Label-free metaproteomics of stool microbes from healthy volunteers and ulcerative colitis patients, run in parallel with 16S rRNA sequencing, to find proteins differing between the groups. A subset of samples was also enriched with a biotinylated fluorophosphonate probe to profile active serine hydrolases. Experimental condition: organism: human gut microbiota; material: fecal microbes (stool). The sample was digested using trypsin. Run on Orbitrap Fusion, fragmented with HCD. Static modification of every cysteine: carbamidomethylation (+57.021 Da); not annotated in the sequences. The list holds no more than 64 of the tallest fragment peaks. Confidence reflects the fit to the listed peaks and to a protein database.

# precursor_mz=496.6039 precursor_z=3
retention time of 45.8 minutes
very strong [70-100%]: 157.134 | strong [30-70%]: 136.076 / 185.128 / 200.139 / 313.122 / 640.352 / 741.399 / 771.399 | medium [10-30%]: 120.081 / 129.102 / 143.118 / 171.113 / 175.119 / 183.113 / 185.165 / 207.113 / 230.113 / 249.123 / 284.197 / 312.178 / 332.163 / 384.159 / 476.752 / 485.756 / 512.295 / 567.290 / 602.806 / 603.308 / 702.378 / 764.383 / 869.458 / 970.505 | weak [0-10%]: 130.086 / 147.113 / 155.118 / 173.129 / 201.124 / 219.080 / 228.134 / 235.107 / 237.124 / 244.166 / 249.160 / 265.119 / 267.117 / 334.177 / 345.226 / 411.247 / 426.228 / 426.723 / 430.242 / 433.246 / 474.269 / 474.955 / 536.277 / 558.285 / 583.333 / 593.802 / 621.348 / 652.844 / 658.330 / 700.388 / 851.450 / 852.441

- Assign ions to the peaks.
  - 157.134: a2
- 741.399: y7
- 136.076: Y immonium
- 185.128: b2
- 640.352: y6
- 175.119: y1
- 183.113: TV-H2O internal
- 869.458: y8
- 970.505: y9
- 143.118: VA-CO internal
- 171.113: VA internal
- 512.295: y4
- 207.113: AY-CO internal
- 485.756: y9++
- 567.290: y10++
- 476.752: y9-H2O++
- 312.178: y2
- 230.113: TQ internal
- 284.197: b3
- 602.806: y11++
- 411.247: y3
- 558.285: y10-H2O++
- 426.723: y8-NH3++
- 583.333: y5
- 265.119: YT internal
- 201.124: TV internal
- 593.802: y11-H2O++
- 237.124: YT-CO internal
- 426.228: y8-H2O++
- 852.441: y8-NH3
- 235.107: AY internal
- 334.177: VAY internal
- 173.129: TV-CO internal
- 851.450: y8-H2O

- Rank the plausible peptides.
    AIVAYTQTGATVHR | 99%